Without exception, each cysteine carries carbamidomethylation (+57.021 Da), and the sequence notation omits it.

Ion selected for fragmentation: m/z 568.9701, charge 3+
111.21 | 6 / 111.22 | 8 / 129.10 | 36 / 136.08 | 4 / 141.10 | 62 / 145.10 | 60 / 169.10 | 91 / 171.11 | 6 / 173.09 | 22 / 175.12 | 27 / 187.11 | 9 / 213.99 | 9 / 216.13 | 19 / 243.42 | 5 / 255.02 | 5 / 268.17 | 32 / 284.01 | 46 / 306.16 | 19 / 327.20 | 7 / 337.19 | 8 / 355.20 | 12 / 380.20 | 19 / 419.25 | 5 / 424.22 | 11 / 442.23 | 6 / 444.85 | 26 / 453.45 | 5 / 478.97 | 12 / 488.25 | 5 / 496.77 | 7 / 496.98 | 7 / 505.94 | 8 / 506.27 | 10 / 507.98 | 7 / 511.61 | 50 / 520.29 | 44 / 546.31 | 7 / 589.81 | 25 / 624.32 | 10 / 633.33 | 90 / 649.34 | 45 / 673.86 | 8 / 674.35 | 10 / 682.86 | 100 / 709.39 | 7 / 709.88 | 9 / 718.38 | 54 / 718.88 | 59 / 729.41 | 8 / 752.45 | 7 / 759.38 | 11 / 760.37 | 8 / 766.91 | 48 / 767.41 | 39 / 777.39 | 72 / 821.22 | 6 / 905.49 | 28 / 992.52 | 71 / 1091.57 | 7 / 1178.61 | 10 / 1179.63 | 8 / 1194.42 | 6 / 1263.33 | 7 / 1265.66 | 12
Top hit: TAPAVSSVSKQETIMR [firm]
Calculated monoisotopic mass: 1703.8876 Da | Intensity explained: 80% | From protein: Transcriptional repressor p66-beta (GATAD2B, Q8WXI9) | Species: Homo sapiens | Precursor neutral mass: 1703.888 Da
What each peak is: y(1) 175.12; y(2) 306.16; y(3) 419.25; y(4) 520.29; y(5) 649.34; y(6) 777.39; y(7) 905.49; y(8) 992.52; y(8)^2 496.77; y(9) 1091.57; y(9)^2 546.31; y(10) 1178.61; y(10)^2 589.81; y(11) 1265.66; y(11)^2 633.33; y(12)^2 682.86; y(13)^2 718.38; y(14)^2 766.91; y(14)^3 511.61; b(2) 173.09; y(6)-18 759.38; y(6)-17 760.37; y(6)-18^2 380.20; y(8)-17^2 488.25; y(11)-18^2 624.32; y(12)-18^2 673.86; y(12)-17^2 674.35; y(13)-18^2 709.39; y(13)-17^2 709.88; a(2) 145.10; int(AP-28) 141.10; int(AP) 169.10; int(AV) 171.11; int(VS) 187.11; int(SK) 216.13; int(PAV) 268.17; int(PAVS) 355.20; int(PAVSS) 442.23; y(13)^2 13C 718.88

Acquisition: Material from Homo sapiens was analysed. Method used for fragmentation: HCD.